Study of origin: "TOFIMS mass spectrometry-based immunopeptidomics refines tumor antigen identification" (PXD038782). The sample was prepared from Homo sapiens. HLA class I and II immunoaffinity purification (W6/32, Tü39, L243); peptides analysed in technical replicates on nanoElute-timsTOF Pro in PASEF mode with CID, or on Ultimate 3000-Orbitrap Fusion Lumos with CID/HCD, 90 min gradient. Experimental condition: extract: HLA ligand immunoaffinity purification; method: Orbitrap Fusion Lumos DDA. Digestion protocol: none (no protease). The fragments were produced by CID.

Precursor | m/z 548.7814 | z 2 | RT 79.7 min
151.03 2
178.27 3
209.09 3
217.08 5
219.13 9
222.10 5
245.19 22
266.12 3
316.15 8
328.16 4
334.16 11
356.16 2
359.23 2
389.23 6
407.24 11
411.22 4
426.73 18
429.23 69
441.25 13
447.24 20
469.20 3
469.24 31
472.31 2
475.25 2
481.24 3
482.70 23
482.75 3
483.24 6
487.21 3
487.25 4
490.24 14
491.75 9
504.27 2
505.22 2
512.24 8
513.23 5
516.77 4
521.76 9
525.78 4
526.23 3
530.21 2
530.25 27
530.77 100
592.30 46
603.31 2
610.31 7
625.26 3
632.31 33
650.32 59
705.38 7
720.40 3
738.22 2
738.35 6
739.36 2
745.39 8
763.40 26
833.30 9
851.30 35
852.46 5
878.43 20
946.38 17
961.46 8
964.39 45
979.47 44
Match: EPFLYIDTV
Posterior probability: 99%
PTMs: none | Calculated mass: 1095.5488 Da | Precursor error: -0.5 ppm | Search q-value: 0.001 | Taxon: Homo sapiens | Precursor neutral mass: 1095.548 Da | Residues the ladder does not order: E1-L4
Labelled peaks: 429.23 [y4-H2O+]; 650.32 [b5+]; 592.30 [y5-H2O+]; 979.47 [b8+]; 632.31 [b5-H2O+]; 469.24 [b4-H2O+]; 763.40 [b6+]; 447.24 [y4+]; 878.43 [b7+]; 334.16 [y3+]; 219.13 [y2+]; 316.15 [y3-H2O+]; 745.39 [b6-H2O+]; 961.46 [b8-H2O+]; 705.38 [y6-H2O+]; 610.31 [y5+]; 217.08 [internal DT]; 487.25 [b4+]; 209.09 [b2-H2O+]; 356.16 [b3-H2O+]